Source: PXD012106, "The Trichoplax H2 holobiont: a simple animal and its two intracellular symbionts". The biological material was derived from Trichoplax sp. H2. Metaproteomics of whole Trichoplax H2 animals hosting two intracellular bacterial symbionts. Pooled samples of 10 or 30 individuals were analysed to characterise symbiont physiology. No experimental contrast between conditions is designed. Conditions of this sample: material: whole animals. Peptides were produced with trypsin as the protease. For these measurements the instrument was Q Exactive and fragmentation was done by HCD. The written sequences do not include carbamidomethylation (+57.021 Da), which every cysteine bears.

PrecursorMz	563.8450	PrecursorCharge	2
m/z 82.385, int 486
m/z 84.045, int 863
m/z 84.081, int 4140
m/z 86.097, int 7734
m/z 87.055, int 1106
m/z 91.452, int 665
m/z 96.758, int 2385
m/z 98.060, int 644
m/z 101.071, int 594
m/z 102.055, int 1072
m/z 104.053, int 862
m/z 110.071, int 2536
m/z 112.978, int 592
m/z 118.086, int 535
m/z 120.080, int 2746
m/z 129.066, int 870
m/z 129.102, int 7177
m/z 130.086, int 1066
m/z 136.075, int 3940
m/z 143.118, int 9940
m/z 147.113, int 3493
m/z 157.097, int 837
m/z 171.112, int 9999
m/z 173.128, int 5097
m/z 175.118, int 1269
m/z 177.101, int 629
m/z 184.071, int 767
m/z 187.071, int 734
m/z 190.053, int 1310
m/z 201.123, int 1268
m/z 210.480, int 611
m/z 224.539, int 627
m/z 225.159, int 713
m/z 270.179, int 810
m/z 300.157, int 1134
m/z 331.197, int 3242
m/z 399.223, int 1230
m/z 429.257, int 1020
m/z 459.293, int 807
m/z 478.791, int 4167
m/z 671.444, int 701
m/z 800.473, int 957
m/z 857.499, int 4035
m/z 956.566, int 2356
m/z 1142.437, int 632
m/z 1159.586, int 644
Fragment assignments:
  147.113 y1 +K
  331.197 y3 +PS
  459.293 y4 +K
  671.444 y6 +LV
  800.473 y7 +E
  857.499 y8 +G
  429.257 y8^2
  956.566 y9 +V
  478.791 y9^2
  171.112 b2 +AV
  270.179 b3 +V
  129.102 y1-18
  130.086 y1-17
  143.118 a2
  157.097 internal-VG
  187.071 internal-GE
  300.157 internal-GEL
  399.223 internal-VGEL
  84.045 E-18 immonium
  84.081 K-17 immonium
  86.097 L/I immonium
  102.055 E immonium
Rank 1: AVVGELVKPSK (0.99)
Mods: none
Bonds covered: 7 of 10
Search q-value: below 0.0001
From protein: AP-3 complex subunit beta (TRIADDRAFT_30877, B3S805)
Residues: 901-911
Measured neutral mass: 1125.675 Da
Order not shown by the fragments: A1-V2, L6-V7, P9-S10